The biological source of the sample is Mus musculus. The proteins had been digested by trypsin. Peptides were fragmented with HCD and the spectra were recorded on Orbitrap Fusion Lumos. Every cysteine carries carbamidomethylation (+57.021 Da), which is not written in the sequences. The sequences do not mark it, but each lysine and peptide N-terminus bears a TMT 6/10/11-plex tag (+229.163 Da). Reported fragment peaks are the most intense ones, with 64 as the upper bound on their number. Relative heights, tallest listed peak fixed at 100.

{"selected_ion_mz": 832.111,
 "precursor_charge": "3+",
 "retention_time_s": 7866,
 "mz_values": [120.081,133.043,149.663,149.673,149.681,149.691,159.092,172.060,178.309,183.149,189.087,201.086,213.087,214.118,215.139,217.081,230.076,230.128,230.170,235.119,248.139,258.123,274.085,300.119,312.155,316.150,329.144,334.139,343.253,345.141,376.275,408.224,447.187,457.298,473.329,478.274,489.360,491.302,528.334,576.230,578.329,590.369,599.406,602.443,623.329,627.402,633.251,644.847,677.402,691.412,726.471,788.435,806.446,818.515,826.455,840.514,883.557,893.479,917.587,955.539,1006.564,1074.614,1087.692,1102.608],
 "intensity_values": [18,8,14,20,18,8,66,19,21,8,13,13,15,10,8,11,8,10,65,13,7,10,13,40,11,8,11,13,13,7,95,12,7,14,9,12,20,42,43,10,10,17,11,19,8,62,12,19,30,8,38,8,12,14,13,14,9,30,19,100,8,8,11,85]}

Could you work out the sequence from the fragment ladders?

The precursor m/z of 832.111 at charge 3+ translates to a neutral mass of 2493.311 Da.

y ladder from the C-terminus, baseline water + proton = 19.018:
y1 376.275: +357.257 = K(+229.16)
y2 491.302: +115.027 = D
y3 590.369: +99.067 = V
y4 677.402: +87.033 = S
y5 806.446: +129.044 = E
y6 893.479: +87.033 = S
y7 1006.564: +113.085 = L/I
MH+ minus the last y ion: 1487.75 = a gap that this step does not resolve

From the N-terminus, the b series, with one proton (1.007) as its origin:
b1 343.253: +342.246 = L/I with the terminal +229.16
b2 457.298: +114.045 = N
b3 528.334: +71.036 = A
b4 627.402: +99.068 = V
b5 726.471: +99.069 = V
b6 840.514: +114.043 = N
b7 955.539: +115.025 = D
b8 1102.608: +147.069 = F

Given the precursor mass, the b ion at 1102.608 and the y ion at 1006.564 break bonds that are 386.15 apart: a gap that this step does not resolve

The steps fix LNAVVNDF{386.15}LSESVDK, where a mass stands for residues that they leave open. L is written for L/I.

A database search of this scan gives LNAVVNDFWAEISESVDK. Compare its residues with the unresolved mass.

WAE weighs 386.159, for the gap of 386.15.
Whole peptide: calculated 2493.316 Da, measured 2493.311.

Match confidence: confident, 99%
Fragment annotation:
- b(7), 955.539
- y(1), 376.275
- b(8), 1102.608
- immonium W, 159.092
- intact tag, 230.170
- b(4), 627.402
- b(3), 528.334
- y(2), 491.302
- b(5), 726.471
- y(4), 677.402
- y(6), 893.479
- immonium F, 120.081
- y(3), 590.369
- b(6), 840.514
- b(2), 457.298
- b(1), 343.253
- int AE, 201.086
- int SE-CO, 189.087
- y(5), 806.446
- int VND, 329.144
- int SE, 217.081
- a(4), 599.406
- int WA-CO, 230.128
- int WA, 258.123
- int VN, 214.118
- a(8), 1074.614
- y(7), 1006.564
- int ND, 230.076
- int ESV, 316.150
- y(5)-H2O, 788.435